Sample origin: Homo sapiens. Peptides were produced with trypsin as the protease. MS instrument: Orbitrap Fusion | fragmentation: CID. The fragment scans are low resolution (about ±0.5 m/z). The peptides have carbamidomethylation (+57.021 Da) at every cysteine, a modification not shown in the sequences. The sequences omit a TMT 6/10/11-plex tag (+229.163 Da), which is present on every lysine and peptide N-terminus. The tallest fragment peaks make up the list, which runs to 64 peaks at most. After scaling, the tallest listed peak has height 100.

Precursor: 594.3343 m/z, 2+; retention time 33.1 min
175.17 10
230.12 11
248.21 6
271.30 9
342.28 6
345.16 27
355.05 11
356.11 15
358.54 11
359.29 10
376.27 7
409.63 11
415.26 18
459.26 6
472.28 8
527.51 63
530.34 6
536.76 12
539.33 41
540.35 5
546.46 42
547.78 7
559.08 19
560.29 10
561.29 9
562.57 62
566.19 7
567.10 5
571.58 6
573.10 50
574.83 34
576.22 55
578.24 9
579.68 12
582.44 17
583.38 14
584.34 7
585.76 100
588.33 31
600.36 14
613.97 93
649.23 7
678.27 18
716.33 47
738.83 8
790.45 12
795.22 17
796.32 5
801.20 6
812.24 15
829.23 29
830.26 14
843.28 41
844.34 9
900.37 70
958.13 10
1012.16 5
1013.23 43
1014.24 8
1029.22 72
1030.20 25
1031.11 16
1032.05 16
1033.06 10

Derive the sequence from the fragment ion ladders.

The precursor's neutral mass is 1186.654 Da, given m/z 594.3343 and charge 2+.

Here is the y series, read from the C-terminus and starting from water plus a proton (19.018):
y1 175.17: +156.15 = R
y(n) 472.28: +297.11 = possibly C(+57.02) + H (order not shown)
y(n) 600.36: +128.08 = Q
y(n) 843.28: +242.92 = possibly D + Q, or E + N, or G + W, or R + S (order not shown)
The last y ion falls 344.38 short of MH+, which corresponds to D with the terminal +229.16

Stepping through the b ions from the N-terminus, beginning from a proton (1.007):
b1 345.16: +344.15 = D with the terminal +229.16
b2 459.26: +114.10 = N
b3 588.33: +129.07 = E
b4 716.33: +128.00 = Q
b5 829.23: +112.90 = L/I
b6 900.37: +71.14 = A
b7 1013.23: +112.86 = L/I
From the last b ion up to MH+ less water: 156.42 = R

This spectrum was matched to DNEQLALR, which has a computed mass of 1186.651 Da. The steps do not tell L from I, so the letters chosen there are not shown by the ladders.

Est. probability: 0.99
Fragment assignments:
175.17 y1
472.28 y4
600.36 y5
843.28 y7
345.16 b1
459.26 b2
588.33 b3
716.33 b4
829.23 b5
900.37 b6
1013.23 b7
342.28 y3-NH3
812.24 b5-NH3
830.26 b5 M+1
844.34 y7 M+1
1014.24 b7 M+1